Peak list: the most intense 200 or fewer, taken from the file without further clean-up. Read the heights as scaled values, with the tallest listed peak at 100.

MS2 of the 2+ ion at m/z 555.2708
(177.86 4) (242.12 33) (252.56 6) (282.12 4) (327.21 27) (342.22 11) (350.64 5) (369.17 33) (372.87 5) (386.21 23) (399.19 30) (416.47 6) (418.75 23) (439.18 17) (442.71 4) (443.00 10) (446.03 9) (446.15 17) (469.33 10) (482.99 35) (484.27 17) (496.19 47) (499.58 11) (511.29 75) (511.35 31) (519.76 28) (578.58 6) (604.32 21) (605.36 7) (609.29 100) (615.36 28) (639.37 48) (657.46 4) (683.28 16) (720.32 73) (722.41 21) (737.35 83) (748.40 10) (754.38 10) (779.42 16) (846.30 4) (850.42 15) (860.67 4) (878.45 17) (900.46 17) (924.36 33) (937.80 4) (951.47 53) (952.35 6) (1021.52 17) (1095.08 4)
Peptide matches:
#1 ASTLQLGS[+79.9663]PR (confidence 0.99)
Calculated monoisotopic mass: 1108.5278 Da
Precursor error: -0.7 ppm
Matched intensity: 53%
Bonds covered: 7 of 9
Protein: FAST kinase domain-containing protein 5, mitochondrial (FASTKD5, Q7L8L6)
Taxon: Homo sapiens
Neutral mass: 1108.527 Da
Fragment matches: 242.12 b3-H2O; 369.17 y6^2; 439.18 y3; 496.19 y4; 511.29 y5-H3PO4; 519.76 y9^2; 609.29 y5; 639.37 y6-H3PO4; 720.32 y6-NH3; 737.35 y6; 850.42 y7; 951.47 y8

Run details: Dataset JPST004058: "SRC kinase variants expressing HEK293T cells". The sample is from Homo sapiens. Conditions of this sample: strain: HEK293T; material: cell lysate; extract: TiO2 phosphopeptide enrichment. Protein cleavage by trypsin.